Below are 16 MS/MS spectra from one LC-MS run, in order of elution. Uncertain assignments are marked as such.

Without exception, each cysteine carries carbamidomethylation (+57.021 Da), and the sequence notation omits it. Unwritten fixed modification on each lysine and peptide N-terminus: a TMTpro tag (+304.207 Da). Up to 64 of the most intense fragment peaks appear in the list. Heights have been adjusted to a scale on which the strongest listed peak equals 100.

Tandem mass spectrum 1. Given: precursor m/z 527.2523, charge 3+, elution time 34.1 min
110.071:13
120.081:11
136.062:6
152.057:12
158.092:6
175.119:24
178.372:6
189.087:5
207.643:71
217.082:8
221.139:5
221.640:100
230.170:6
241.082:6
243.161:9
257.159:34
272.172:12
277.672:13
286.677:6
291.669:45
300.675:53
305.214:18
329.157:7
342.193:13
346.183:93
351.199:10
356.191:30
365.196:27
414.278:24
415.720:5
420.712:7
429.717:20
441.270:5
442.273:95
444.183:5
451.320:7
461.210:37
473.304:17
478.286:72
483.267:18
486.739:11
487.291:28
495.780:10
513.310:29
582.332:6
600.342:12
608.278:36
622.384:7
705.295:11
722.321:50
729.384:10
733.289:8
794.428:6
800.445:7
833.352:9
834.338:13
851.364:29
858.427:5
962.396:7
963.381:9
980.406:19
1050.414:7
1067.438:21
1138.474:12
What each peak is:
- 175.119: y1
- 346.183: y3
- 461.210: y4
- 608.278: y5
- 722.321: y6
- 851.364: y7
- 980.406: y8
- 1067.438: y9
- 1138.474: y10
- 442.273: b1
- 221.640: b1++
- 513.310: b2
- 257.159: b2++
- 600.342: b3
- 300.675: b3++
- 729.384: b4
- 365.196: b4++
- 858.427: b5
- 429.717: b5++
- 486.739: b6++
- 158.092: y1-NH3
- 329.157: y3-NH3
- 444.183: y4-NH3
- 705.295: y6-NH3
- 833.352: y7-H2O
- 834.338: y7-NH3
- 962.396: y8-H2O
- 963.381: y8-NH3
- 1050.414: y9-NH3
- 582.332: b3-H2O
- 291.669: b3-H2O++
- 356.191: b4-H2O++
- 420.712: b5-H2O++
- 414.278: a1
- 189.087: int SE-CO
- 217.082: int SE
- 110.071: imm H
- 120.081: imm F
- 305.214: tag ion
Sequence: HASEENFDGNR, probability 99%
Matched intensity: 72% | Backbone bonds with an ion: 9 of 10 | Cleavage: one end was not made by the enzyme

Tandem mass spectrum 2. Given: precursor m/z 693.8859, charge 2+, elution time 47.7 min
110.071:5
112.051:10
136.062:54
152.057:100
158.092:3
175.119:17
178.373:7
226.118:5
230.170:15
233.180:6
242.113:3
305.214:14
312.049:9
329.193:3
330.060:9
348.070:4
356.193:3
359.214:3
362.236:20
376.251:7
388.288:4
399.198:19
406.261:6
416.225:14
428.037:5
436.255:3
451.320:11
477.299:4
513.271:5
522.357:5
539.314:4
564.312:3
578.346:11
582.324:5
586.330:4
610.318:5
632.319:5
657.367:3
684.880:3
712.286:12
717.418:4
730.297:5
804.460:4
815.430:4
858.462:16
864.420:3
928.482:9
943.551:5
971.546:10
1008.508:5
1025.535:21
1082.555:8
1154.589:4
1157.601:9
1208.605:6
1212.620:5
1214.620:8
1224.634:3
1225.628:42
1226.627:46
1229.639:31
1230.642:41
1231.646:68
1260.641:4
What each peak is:
- 175.119: y1
- 416.225: y4
- 586.330: y6
- 657.367: y7
- 815.430: y9
- 928.482: y10
- 1025.535: y11
- 513.271: y11++
- 362.236: b1
- 858.462: b7
- 971.546: b8
- 158.092: y1-NH3
- 399.198: y4-NH3
- 1008.508: y11-NH3
- 943.551: a8
- 684.880: p-H2O++
- 305.214: tag ion
Sequence: GPP(ox)GTAGIP(ox)GAR, probability 75%

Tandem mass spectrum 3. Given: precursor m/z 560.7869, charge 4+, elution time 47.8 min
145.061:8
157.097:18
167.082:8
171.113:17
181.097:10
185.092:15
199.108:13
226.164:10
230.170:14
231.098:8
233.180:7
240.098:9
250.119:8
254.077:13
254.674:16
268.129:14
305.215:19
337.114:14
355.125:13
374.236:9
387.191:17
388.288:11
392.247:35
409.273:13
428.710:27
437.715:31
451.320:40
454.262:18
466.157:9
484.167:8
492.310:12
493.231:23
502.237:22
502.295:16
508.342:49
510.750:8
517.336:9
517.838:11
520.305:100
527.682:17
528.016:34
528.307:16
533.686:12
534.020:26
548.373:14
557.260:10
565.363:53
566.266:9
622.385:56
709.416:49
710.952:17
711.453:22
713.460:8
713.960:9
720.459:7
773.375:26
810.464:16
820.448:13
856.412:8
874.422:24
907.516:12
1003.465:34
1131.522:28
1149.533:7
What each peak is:
- 451.320: y1
- 226.164: y1++
- 508.342: y2
- 254.674: y2++
- 565.363: y3
- 622.385: y4
- 709.416: y5
- 810.464: y6
- 907.516: y7
- 454.262: y7++
- 392.247: b1
- 520.305: b2
- 1149.533: b8
- 502.295: b2-H2O
- 773.375: b5-H2O
- 874.422: b6-H2O
- 1003.465: b7-H2O
- 1131.522: b8-H2O
- 492.310: a2
- 145.061: int SG
- 157.097: int PS-CO
- 167.082: int PS-H2O
- 171.113: int PT-CO
- 181.097: int PT-H2O
- 185.092: int PS
- 199.108: int PT
- 231.098: int TE
- 305.215: tag ion
Sequence: SQS(-h2o)SDTEQPSPTSGGGK, probability 40% / SQSS(-h2o)DTEQPSPTSGGGK, probability 40% / SQSSD(-h2o)TEQPSPTSGGGK, probability 5%
Localization is not certain.

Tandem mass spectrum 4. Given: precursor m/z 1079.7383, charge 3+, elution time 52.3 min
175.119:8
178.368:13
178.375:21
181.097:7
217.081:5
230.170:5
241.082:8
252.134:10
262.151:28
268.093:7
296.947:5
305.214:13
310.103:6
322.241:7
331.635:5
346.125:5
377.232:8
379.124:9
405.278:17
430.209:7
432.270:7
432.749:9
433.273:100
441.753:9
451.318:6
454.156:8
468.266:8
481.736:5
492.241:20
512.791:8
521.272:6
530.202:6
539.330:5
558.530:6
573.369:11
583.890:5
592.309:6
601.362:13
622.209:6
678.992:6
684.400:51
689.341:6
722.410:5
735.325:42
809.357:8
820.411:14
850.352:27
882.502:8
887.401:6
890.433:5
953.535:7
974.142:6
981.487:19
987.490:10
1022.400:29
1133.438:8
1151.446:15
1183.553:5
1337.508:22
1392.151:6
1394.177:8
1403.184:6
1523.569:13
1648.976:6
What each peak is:
- 175.119: y1
- 262.151: y2
- 492.241: y4
- 735.325: y7
- 850.352: y8
- 1022.400: y10
- 1151.446: y11
- 1337.508: y13
- 1523.569: y15
- 433.273: b1
- 601.362: b3
- 1133.438: y11-H2O
- 684.400: b4-H3PO4
- 882.502: b6-H3PO4
- 953.535: b7-H3PO4
- 405.278: a1
- 573.369: a3
- 217.081: int ES
- 305.214: tag ion
Sequence: QPAT(ph)PTAAES(ph)S(ph)EGEGEEGDDGGETESR, probability 95%
Matched intensity: 56% | Backbone bonds with an ion: 11 of 26

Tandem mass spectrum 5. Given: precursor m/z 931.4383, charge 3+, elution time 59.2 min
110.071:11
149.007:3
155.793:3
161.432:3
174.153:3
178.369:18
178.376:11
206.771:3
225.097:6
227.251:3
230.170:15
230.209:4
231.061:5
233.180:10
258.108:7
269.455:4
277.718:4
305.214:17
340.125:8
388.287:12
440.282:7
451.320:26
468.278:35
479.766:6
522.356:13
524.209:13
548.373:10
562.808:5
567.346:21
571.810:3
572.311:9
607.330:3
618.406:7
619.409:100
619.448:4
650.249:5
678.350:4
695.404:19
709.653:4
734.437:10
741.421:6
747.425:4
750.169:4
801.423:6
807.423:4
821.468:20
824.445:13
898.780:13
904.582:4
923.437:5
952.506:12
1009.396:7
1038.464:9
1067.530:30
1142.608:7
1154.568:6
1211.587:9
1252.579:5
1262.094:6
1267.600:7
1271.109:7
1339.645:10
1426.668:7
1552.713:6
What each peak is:
- 451.320: y1
- 522.356: y2
- 619.409: y3
- 734.437: y4
- 821.468: y5
- 479.766: y6++
- 1142.608: y8
- 571.810: y8++
- 468.278: b1
- 567.346: b2
- 695.404: b3
- 824.445: b4
- 952.506: b5
- 1067.530: b6
- 1154.568: b7
- 1211.587: b8
- 1339.645: b9
- 1426.668: b10
- 562.808: y8-H2O++
- 678.350: y11-H3PO4++
- 807.423: b4-NH3
- 1552.713: b12-H3PO4
- 1038.464: b17-H3PO4++
- 440.282: a1
- 898.780: p-H3PO4+++
- 225.097: int SH
- 258.108: int QE
- 340.125: int HSD
- 524.209: int PSHSD
- 110.071: imm H
- 305.214: tag ion
Sequence: YVQEQDSGQSGS(ph)PSHSDPAK, probability 90% / YVQEQDSGQS(ph)GSPSHSDPAK, probability 10%
Localization is not certain.
Matched intensity: 69% | Backbone bonds with an ion: 17 of 19 | Cleavage: one end was not made by the enzyme

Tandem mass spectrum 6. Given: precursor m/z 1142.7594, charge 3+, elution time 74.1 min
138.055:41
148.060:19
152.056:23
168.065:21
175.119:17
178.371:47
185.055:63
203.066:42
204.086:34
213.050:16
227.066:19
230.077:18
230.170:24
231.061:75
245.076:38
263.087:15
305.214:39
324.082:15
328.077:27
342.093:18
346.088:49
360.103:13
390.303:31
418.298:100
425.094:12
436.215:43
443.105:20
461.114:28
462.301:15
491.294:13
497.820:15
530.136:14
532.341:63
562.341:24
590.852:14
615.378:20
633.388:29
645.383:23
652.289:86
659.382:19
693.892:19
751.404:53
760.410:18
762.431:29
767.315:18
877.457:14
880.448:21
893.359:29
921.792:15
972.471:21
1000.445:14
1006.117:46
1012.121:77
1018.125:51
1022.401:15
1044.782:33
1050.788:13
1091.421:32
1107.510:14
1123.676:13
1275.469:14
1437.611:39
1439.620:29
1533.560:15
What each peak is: none
Sequence: not identified

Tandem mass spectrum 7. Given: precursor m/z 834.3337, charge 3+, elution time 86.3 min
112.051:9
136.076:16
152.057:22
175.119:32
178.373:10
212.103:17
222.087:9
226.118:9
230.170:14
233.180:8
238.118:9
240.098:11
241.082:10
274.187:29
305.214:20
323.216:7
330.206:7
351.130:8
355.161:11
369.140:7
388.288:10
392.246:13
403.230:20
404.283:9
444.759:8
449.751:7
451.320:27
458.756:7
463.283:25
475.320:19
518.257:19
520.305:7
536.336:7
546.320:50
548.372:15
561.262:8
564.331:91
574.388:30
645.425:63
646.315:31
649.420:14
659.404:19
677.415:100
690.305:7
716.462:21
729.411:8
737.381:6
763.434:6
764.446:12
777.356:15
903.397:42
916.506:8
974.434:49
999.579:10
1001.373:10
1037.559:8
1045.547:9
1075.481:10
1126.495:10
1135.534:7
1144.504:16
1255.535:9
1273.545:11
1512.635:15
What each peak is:
- 175.119: y1
- 274.187: y2
- 403.230: y3
- 518.257: y4
- 646.315: y5
- 777.356: y6
- 1001.373: y8
- 392.246: b1
- 463.283: b2
- 564.331: b3
- 677.415: b4
- 764.446: b5
- 903.397: y8-H3PO4
- 974.434: y9-H3PO4
- 1075.481: y10-H3PO4
- 546.320: b3-H2O
- 659.404: b4-H2O
- 536.336: a3
- 649.420: a4
- 305.214: tag ion
Sequence: SATLSS(ph)TES(ph)TAS(ph)GMQDEVR, probability 45% / SATLSS(ph)T(ph)ESTAS(ph)GMQDEVR, probability 30% / SATLSST(ph)ES(ph)TAS(ph)GMQDEVR, probability 20%
Localization is not certain.

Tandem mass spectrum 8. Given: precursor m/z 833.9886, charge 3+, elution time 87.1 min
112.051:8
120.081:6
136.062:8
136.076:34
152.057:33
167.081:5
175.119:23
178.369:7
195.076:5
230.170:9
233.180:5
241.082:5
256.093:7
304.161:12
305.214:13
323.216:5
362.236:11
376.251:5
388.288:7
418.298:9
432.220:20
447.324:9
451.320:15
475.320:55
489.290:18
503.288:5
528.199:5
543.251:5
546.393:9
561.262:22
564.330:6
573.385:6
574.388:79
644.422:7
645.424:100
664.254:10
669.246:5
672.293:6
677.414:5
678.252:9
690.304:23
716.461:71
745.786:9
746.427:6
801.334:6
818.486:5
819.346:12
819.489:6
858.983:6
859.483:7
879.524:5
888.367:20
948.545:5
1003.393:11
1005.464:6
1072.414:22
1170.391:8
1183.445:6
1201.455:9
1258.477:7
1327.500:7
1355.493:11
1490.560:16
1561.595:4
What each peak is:
- 175.119: y1
- 304.161: y2
- 432.220: y3
- 561.262: y4
- 690.304: y5
- 819.346: y6
- 362.236: b1
- 475.320: b2
- 574.388: b3
- 645.424: b4
- 716.461: b5
- 879.524: b6
- 543.251: y4-H2O
- 672.293: y5-H2O
- 888.367: y7-H3PO4
- 1003.393: y8-H3PO4
- 1170.391: y9-H3PO4
- 948.545: b7-H3PO4
- 447.324: a2
- 546.393: a3
- 801.334: p-H3PO4+++
- 136.076: imm Y
- 305.214: tag ion
Sequence: GLVAAYS(ph)GES(ph)DS(ph)EEEQER, probability 98%
Matched intensity: 62% | Backbone bonds with an ion: 12 of 17

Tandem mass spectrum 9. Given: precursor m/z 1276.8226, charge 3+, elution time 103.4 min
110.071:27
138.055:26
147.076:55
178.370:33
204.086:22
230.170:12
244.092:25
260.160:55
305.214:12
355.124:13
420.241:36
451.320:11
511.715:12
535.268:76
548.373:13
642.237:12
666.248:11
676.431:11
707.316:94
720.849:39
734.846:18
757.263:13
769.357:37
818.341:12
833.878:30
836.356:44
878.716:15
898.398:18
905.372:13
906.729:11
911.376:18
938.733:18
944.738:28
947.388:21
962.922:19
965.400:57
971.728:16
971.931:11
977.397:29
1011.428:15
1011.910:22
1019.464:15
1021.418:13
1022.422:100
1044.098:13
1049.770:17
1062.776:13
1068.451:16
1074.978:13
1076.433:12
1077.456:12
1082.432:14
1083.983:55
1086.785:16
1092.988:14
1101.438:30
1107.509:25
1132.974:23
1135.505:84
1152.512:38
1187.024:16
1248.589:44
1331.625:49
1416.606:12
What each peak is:
- 147.076: y1
- 260.160: y2
- 420.241: b1
- 535.268: b2
- 707.316: b4
- 836.356: b5
- 965.400: b6
- 1022.422: b7
- 1135.505: b8
- 1248.589: b9
- 947.388: b6-H2O
- 1331.625: b10-H3PO4
- 734.846: b11-H3PO4++
- 1011.910: b15-H3PO4++
- 1068.451: b16-H3PO4++
- 1132.974: b17-H3PO4++
- 1107.509: a8
- 244.092: int QD
- 110.071: imm H
- 305.214: tag ion
Sequence: DDGDEEGLLT(ph)HS(ph)EEELEHS(ph)QDTDAEDGALQ, probability 65% / DDGDEEGLLT(ph)HS(ph)EEELEHSQDT(ph)DAEDGALQ, probability 30%
Localization is not certain.

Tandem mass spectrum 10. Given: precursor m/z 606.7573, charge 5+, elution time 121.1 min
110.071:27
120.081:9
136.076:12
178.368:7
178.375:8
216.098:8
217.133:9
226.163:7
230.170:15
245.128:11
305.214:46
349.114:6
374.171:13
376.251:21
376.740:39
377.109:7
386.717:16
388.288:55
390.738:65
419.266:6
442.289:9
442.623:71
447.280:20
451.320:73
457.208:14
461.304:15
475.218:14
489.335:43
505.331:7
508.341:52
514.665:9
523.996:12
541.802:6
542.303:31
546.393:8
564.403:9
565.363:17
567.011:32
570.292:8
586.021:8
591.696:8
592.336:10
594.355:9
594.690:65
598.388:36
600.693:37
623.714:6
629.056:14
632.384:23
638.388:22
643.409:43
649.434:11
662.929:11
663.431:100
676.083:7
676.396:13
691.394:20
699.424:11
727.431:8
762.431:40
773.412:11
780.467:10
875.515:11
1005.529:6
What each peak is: none
Sequence: no reliable match

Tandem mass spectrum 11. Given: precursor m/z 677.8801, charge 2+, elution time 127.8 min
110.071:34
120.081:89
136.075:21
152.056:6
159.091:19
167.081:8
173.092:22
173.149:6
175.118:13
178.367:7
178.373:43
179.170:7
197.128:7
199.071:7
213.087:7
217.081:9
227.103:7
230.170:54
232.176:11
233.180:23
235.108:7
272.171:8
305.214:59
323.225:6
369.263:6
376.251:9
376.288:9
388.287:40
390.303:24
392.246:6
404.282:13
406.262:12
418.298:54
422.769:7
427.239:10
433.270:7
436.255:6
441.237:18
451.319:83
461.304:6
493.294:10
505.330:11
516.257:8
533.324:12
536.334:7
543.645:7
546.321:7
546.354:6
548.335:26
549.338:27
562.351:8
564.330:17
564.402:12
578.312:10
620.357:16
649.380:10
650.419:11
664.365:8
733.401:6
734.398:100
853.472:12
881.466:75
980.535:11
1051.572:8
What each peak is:
- 406.262: b1
- 505.330: b2
- 620.357: b3
- 734.398: b4
- 881.466: b5
- 980.535: b6
- 1051.572: b7
- 173.092: y2-H2O
- 853.472: a5
- 120.081: imm F
- 305.214: tag ion
Sequence: TVDNFVALAT, probability 99%
Matched intensity: 34% | Backbone bonds with an ion: 7 of 9 | Cleavage: one end was not made by the enzyme

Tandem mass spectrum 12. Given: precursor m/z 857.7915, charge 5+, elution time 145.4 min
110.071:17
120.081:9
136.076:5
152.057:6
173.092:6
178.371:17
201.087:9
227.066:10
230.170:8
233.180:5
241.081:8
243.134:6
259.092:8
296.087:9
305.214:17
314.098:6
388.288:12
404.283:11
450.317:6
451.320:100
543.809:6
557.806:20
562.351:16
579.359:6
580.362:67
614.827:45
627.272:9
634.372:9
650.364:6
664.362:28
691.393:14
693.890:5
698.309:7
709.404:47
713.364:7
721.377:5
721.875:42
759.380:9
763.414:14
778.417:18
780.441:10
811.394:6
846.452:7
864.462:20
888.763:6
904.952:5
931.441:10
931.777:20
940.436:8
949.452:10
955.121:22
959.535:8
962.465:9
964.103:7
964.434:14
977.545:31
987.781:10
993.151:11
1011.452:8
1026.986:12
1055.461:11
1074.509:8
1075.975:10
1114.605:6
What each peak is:
- 451.320: y1
- 580.362: y2
- 709.404: y3
- 780.441: y4
- 634.372: b3
- 763.414: b4
- 864.462: b5
- 977.545: b6
- 1114.605: b7
- 557.806: b7++
- 614.827: b8++
- 664.362: b9++
- 721.875: b10++
- 778.417: b11++
- 562.351: y2-H2O
- 691.393: y3-H2O
- 846.452: b5-H2O
- 959.535: b6-H2O
- 713.364: b10-NH3++
- 1011.452: b15-H3PO4++
- 1075.975: b16-H3PO4++
- 173.092: int EA-CO
- 201.087: int EA
- 241.081: int EE-H2O
- 243.134: int LE
- 259.092: int EE
- 627.272: int PRDEE
- 698.309: int PRDEEA
- 110.071: imm H
- 305.214: tag ion
Sequence: SLEETLHNVDLS(ph)S(ph)DDELPRDEEALEDSAEEK picked at isotope +2, probability 95%
Matched intensity: 66% | Backbone bonds with an ion: 13 of 30

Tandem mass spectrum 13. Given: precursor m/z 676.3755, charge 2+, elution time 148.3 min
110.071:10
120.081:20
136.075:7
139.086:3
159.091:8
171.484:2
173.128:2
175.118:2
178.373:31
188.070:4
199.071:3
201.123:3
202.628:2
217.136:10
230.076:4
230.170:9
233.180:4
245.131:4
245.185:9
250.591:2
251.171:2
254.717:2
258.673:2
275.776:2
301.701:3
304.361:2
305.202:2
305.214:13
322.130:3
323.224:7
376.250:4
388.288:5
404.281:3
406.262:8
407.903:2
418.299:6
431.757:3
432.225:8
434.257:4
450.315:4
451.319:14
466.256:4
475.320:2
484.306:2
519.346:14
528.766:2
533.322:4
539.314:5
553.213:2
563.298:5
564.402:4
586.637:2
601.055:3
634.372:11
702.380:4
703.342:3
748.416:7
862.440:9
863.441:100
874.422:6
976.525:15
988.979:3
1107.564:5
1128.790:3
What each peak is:
- 245.185: y2
- 406.262: b1
- 519.346: b2
- 634.372: b3
- 748.416: b4
- 863.441: b5
- 976.525: b6
- 1107.564: b7
- 305.214: tag ion
Sequence: TLDNDIMLI, probability 99%
Matched intensity: 40% | Backbone bonds with an ion: 7 of 8 | Cleavage: one end was not made by the enzyme

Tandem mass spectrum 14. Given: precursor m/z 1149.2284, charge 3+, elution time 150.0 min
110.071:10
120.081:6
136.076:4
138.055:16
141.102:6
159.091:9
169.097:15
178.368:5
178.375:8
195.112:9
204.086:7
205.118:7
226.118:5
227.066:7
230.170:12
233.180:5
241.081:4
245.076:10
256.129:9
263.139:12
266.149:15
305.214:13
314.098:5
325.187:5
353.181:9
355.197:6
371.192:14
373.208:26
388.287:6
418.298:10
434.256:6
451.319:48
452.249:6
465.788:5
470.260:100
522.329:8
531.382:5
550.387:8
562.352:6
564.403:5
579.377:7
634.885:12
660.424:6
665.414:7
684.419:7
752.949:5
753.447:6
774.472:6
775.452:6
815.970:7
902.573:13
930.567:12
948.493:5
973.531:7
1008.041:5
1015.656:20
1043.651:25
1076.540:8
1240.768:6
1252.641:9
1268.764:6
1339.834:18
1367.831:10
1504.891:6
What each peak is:
- 205.118: y2
- 373.208: y4
- 470.260: y5
- 774.472: b4
- 930.567: b6
- 465.788: b6++
- 1043.651: b7
- 522.329: b7++
- 1268.764: b9
- 634.885: b9++
- 1367.831: b10
- 684.419: b10++
- 1504.891: b11
- 752.949: b11++
- 355.197: y4-H2O
- 452.249: y5-H2O
- 815.970: b13-H3PO4++
- 973.531: b15-H3PO4++
- 1252.641: b20-H3PO4++
- 902.573: a6
- 1015.656: a7
- 1240.768: a9
- 1339.834: a10
- 141.102: int PA-CO
- 169.097: int PA
- 195.112: int PP
- 226.118: int PQ
- 227.066: int ED-H2O
- 245.076: int ED
- 256.129: int PAS
- 266.149: int PPA
- 325.187: int PQV
- 353.181: int PPAS
- 371.192: int ELAG
- 110.071: imm H
- 159.091: imm W
- 305.214: tag ion
- 753.447: b11++ iso1
Sequence: RELAGVLPQVHGS(ph)WESLNEDWSTPPASV, probability 85%
Matched intensity: 68% | Backbone bonds with an ion: 9 of 27 | Cleavage: one end was not made by the enzyme

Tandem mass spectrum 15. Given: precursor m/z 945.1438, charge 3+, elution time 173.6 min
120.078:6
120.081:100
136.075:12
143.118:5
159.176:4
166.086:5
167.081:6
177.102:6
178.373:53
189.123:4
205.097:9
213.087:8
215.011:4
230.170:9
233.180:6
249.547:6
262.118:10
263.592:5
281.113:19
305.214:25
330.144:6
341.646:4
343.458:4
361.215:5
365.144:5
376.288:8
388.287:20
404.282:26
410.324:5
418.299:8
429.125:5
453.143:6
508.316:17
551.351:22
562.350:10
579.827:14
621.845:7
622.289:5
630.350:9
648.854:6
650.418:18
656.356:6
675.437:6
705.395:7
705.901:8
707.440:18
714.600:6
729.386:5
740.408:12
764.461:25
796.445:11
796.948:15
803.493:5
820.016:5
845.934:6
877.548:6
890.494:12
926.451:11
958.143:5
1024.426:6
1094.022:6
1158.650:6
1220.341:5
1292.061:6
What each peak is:
- 166.086: y1
- 890.494: y4
- 404.282: b1
- 551.351: b2
- 650.418: b3
- 707.440: b4
- 764.461: b5
- 877.548: b6
- 1158.650: b9-H3PO4
- 376.288: a1
- 675.437: int IKE
- 803.493: int EQIK
- 120.081: imm F
- 136.075: imm Y
- 305.214: tag ion
Sequence: VFVGGLS(ph)PDTSEEQIKEYF, probability 99%
Matched intensity: 42% | Backbone bonds with an ion: 8 of 18 | Cleavage: one end was not made by the enzyme

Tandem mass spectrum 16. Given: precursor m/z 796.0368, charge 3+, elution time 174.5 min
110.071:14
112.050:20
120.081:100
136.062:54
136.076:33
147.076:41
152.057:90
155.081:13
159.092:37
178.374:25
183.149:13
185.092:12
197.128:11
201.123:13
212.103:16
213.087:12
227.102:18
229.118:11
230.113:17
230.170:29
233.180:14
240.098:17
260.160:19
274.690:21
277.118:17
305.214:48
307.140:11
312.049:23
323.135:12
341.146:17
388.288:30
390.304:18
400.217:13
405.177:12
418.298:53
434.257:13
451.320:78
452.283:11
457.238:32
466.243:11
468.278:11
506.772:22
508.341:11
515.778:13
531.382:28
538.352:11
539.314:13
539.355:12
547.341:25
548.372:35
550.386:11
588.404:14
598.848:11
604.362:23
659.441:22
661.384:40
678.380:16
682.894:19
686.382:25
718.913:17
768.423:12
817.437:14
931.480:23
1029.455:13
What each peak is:
- 147.076: y1
- 260.160: y2
- 418.298: b1
- 547.341: b2
- 604.362: b3
- 661.384: b4
- 1029.455: b7
- 817.437: b6-H3PO4
- 931.480: b7-H3PO4
- 390.304: a1
- 405.177: int FEQ
- 120.081: imm F
- 305.214: tag ion
Sequence: IEGGS(ph)SNVFSMFEQTQIQ, probability 50% / IEGGSS(ph)NVFSMFEQTQIQ, probability 35%
Localization is not certain.

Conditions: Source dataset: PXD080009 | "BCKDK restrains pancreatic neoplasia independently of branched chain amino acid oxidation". Sample origin: Mus musculus. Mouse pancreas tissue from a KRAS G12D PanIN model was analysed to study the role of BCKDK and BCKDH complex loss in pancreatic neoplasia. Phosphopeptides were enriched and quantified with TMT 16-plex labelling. The digestion used trypsin. Fragmentation: HCD; instrument: Orbitrap Fusion Lumos.